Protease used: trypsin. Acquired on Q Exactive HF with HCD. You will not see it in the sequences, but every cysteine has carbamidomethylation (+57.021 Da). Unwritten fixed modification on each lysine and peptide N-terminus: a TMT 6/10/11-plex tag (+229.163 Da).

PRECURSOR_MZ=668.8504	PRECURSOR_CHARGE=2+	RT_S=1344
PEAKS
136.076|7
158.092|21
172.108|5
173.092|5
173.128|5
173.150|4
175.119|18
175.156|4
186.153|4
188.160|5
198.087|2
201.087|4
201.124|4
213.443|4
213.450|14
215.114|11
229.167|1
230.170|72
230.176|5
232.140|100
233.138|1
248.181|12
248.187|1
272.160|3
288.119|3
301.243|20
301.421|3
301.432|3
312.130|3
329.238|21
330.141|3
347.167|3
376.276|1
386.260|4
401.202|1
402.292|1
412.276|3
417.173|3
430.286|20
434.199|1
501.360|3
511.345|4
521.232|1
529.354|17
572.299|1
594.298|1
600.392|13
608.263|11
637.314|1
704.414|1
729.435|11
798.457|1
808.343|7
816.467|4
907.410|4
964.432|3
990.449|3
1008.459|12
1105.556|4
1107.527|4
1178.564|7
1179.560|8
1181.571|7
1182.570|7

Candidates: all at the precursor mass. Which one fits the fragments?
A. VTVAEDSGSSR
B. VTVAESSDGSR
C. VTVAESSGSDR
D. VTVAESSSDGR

Candidate D: VTVAESSSDGR. Matching the b and y ions to the spectrum gives 10 for A, 13 for B, 13 for C and 16 for D.

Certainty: almost certain
Marked peaks:
ion	m/z
y1-NH3	158.092
AE-CO internal	173.092
TV-CO internal	173.128
y1	175.119
AE internal	201.087
TV internal	201.124
y2-NH3	215.114
tag ion	230.170
y2	232.140
TVA internal	272.160
AES internal	288.119
a1	301.243
b1	329.238
y3-NH3	330.141
y3	347.167
TVAE internal	401.202
a2	402.292
b2-H2O	412.276
y4-NH3	417.173
b2	430.286
y4	434.199
a3	501.360
b3-H2O	511.345
y5	521.232
b3	529.354
b4	600.392
y6	608.263
b5	729.435
b6-H2O	798.457
y8	808.343
b6	816.467
y9	907.410
y10-H2O	990.449
y10	1008.459
b9	1105.556